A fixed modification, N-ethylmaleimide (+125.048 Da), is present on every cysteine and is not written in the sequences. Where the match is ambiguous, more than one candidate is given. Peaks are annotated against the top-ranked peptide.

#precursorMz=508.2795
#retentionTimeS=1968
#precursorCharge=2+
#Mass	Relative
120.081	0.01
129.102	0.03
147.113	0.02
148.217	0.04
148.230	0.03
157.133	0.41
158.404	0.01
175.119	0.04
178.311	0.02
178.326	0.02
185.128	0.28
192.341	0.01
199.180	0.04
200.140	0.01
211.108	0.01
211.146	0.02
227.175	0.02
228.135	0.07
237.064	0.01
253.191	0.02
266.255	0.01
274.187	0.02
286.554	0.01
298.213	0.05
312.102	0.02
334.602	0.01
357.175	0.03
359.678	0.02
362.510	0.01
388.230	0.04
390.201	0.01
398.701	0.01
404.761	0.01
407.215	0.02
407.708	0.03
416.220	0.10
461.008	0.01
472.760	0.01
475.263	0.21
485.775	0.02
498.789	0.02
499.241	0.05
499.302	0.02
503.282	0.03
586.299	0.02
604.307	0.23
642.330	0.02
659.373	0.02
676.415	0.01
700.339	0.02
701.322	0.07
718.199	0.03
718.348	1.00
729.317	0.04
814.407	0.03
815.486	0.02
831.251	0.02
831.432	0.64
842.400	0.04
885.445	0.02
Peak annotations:
175.12,y1 +R
274.19,y2 +V
388.23,y3 +N
475.26,y4 +S
604.31,y5 +E
718.35,y6 +N
359.68,y6++
831.43,y7 +I
416.22,y7++
472.76,y8++ +L
185.13,b2 +AL
298.21,b3 +I
586.30,y5-H2O
700.34,y6-H2O
701.32,y6-NH3
814.41,y7-NH3
407.22,y7-H2O++
407.71,y7-NH3++
157.13,a2
199.18,LI-CO internal
200.14,IN-CO internal
227.18,LI internal
228.14,IN internal
357.18,INE internal
Possible peptides:
#1 ALINESNVR | 99%
Elemental formula: C42H74N14O15
Bonds covered: 8 of 8
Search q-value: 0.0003
Measured neutral mass: 1014.544 Da
Stretches of unproven order: none

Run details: Species in the dataset: Yarrowia lipolytica and Rhodotorula toruloides. The study tests whether lipid accumulation in nitrogen- or phosphorus-limited oleaginous yeasts comes from higher lipid biosynthetic flux or from less dilution by growth, using 13C-glucose tracing and quantitative proteomics in Rhodotorula toruloides and Yarrowia lipolytica. These runs are label-free, absolute-quantification proteomics of R. toruloides lysate spiked with the UPS2 standard and fractionated by reverse-phase HPLC. The sample: strain: IFO0880; material: cells; method: label-free data-dependent acquisition, Orbitrap Fusion Lumos. Digestion was done with trypsin. Fragmentation mode: HCD.